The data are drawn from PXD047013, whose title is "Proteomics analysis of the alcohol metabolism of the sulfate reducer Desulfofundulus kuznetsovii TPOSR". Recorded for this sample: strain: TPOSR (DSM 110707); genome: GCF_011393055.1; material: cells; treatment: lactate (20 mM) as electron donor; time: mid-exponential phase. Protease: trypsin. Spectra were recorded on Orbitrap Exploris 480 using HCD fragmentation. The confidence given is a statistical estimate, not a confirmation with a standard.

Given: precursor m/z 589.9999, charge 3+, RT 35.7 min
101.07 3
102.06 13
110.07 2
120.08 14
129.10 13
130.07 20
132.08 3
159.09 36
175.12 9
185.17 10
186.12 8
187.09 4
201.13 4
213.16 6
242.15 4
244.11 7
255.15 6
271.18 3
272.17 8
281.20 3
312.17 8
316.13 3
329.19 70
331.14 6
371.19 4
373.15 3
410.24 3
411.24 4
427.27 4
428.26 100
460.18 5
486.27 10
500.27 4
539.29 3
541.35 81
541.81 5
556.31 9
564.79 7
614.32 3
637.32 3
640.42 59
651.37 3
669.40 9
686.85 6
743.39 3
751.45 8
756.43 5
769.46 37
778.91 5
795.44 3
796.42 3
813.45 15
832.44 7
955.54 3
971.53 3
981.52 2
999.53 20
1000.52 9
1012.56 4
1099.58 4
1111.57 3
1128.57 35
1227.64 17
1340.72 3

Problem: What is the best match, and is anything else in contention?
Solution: GKLQELSGWEVLVGPR
Estimated confidence: high

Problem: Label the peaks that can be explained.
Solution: 428.26 y4, 541.35 y5, 329.19 y3, 640.42 y6, 769.46 y7, 159.09 immonium W, 1128.57 b10, 999.53 b9, 1227.64 b11, 813.45 b8, 102.06 immonium E, 185.17 int(VL-CO), 175.12 y1, 556.31 b5, 669.40 b6, 186.12 b2, 272.17 y2, 751.45 y7-H2O, 312.17 y3-NH3, 244.11 int(GW), 564.79 b10++, 213.16 int(VL), 255.15 y2-NH3, 331.14 int(SGW), 756.43 b7, 460.18 int(SGWE), 500.27 b9++, 411.24 y4-NH3, 427.27 b4, 1012.56 y9, 201.13 int(LS), 371.19 int(LQE), 242.15 int(LQ), 271.18 y5++, 101.07 immonium Q, 373.15 int(GWE), 795.44 b8-H2O, 796.42 b8-NH3, 316.13 int(WE), 1340.72 b12, 539.29 b5-NH3, 971.53 a9, 410.24 b4-NH3, 955.54 y8, 281.20 b3-H2O, 614.32 b11++, 981.52 b9-H2O

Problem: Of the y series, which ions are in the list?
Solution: y1, y2, y3, y4, y5, y6, y7, y8 and y9.

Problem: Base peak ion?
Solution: m/z 428.26 is due to y4, that is, the last 4 residues (VGPR), charge 1+.